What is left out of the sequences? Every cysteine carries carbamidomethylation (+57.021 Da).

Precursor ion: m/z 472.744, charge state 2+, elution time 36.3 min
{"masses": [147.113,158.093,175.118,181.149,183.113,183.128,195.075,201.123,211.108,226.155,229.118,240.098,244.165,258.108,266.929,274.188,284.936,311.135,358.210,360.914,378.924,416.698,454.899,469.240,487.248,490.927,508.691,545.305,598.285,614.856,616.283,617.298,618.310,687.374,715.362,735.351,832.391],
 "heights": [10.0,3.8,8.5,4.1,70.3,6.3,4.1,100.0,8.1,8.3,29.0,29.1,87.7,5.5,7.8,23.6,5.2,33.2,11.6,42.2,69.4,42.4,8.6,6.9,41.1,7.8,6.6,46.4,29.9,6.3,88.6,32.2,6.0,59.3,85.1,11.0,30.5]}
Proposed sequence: EVVEENPK isolated at M+1 (probable) / EQAAAAEVR (outside chance)
More than one peptide fits the precursor and some of the fragments.
Chemical formula: C40H66N10O16
Theoretical neutral mass: 942.4658 Da
Share of listed intensity explained: 39%
Neutral mass: 943.473 Da (M+1 peak)
Residues the ladder does not order: E1-V2, V3-E4
Ion assignments under the best match: a2 = 201.123; y2 = 244.165; y6 = 715.362; y4 = 487.248; y5-H2O = 598.285; b2 = 229.118; y3 = 358.210; y1 = 147.113; y2-H2O = 226.155; b2-H2O = 211.108; y4-H2O = 469.240

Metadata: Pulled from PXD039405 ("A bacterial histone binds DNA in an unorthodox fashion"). Conditions of this sample: organism: Bdellovibrio bacteriovorus; material: cells; extract: whole cell extract; method: Q Exactive, HCD, 120 min gradient. Proteins were digested with trypsin. How were the ions fragmented? By HCD.